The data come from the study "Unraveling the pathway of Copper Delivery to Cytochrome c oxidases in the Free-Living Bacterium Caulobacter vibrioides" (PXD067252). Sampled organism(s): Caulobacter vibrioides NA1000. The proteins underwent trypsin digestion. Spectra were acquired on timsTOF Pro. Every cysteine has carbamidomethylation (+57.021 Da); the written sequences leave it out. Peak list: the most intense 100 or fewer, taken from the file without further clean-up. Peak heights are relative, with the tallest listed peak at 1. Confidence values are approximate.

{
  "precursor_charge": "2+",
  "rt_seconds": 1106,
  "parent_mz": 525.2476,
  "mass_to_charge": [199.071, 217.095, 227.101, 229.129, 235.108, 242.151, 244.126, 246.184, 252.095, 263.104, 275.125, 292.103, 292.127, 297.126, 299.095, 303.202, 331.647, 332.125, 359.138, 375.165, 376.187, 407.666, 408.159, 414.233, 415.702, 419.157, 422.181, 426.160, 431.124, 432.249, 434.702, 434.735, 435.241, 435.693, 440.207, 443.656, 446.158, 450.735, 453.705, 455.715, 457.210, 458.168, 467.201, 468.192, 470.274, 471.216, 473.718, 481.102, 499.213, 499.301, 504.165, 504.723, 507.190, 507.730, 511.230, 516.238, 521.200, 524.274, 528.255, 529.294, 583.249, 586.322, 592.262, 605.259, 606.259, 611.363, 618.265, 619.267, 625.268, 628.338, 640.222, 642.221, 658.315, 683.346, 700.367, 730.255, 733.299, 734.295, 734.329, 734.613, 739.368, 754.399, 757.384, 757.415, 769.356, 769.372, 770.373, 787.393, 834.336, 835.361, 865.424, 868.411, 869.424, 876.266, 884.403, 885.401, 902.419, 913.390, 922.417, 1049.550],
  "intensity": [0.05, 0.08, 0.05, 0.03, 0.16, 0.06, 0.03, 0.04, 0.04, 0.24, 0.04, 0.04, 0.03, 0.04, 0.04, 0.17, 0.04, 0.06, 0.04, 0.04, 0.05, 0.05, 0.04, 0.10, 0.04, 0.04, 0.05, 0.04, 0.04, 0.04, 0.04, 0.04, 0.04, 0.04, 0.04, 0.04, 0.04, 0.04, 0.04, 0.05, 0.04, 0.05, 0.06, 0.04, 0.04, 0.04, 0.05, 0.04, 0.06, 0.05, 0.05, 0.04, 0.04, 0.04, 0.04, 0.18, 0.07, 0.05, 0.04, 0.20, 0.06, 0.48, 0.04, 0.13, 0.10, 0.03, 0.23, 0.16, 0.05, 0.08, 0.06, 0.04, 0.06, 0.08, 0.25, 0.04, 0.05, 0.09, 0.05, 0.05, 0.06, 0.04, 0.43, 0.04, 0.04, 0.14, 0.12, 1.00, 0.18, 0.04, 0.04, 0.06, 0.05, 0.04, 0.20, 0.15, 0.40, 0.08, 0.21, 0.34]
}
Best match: FDSNGPEGVK
Match confidence: secure, 99%
PTMs: none; Species: Caulobacter vibrioides; Termini: one end was not made by the enzyme
Ion assignments:
246.184 → y2
303.202 → y3
432.249 → y4
529.294 → y5
586.322 → y6
700.367 → y7
787.393 → y8
902.419 → y9
263.104 → b2
521.200 → b5
618.265 → b6
414.233 → y4-H2O
683.346 → y7-NH3
769.372 → y8-H2O
884.403 → y9-H2O
332.125 → b3-H2O
504.165 → b5-NH3
730.255 → b7-NH3
235.108 → a2
516.238 → parent-H2O²⁺
227.101 → PE internal
619.267 → b6+i
770.373 → y8-H2O+i
885.401 → y9-H2O+i